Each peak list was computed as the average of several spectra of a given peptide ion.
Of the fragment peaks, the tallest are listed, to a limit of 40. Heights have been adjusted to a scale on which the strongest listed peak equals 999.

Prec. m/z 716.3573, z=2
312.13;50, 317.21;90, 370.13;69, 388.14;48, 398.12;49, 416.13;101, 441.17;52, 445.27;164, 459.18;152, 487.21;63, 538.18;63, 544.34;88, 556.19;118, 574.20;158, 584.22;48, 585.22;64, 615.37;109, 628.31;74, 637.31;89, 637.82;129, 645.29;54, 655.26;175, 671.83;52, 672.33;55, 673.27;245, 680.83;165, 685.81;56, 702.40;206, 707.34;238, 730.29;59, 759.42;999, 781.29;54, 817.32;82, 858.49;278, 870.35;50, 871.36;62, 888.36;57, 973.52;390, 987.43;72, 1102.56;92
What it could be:
1. ASGGGEDVGSAVQVAK (0.99)
Theoretical neutral mass: 1430.7001 Da | Explained intensity: 86% | Stretches of unproven order: V14-K16
Marked peaks:
312.13;50 "b5-H2O", 317.21;90 "y3", 370.13;69 "?", 388.14;48 "?", 398.12;49 "?", 416.13;101 "?", 441.17;52 "b6-H2O", 445.27;164 "y4", 459.18;152 "b6", 487.21;63 "?", 538.18;63 "?", 544.34;88 "y5", 556.19;118 "b7-H2O", 574.20;158 "b7", 584.22;48 "?", 585.22;64 "?", 615.37;109 "y6", 628.31;74 "y14-H2O^2+", 637.31;89 "y14^2+", 637.82;129 "y14^2+ 13C", 645.29;54 "?", 655.26;175 "b8-H2O", 671.83;52 "y15-H2O^2+", 672.33;55 "y15-H2O^2+ 13C", 673.27;245 "b8", 680.83;165 "y15^2+", 685.81;56 "?", 702.40;206 "y7", 707.34;238 "prec-H2O^2+", 730.29;59 "b9", 759.42;999 "y8", 781.29;54 "?", 817.32;82 "b10", 858.49;278 "y9", 870.35;50 "b11-H2O", 871.36;62 "?", 888.36;57 "b11", 973.52;390 "y10", 987.43;72 "b12", 1102.56;92 "y11"

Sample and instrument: This sample is of Zea mays origin. Fragmentation by CID.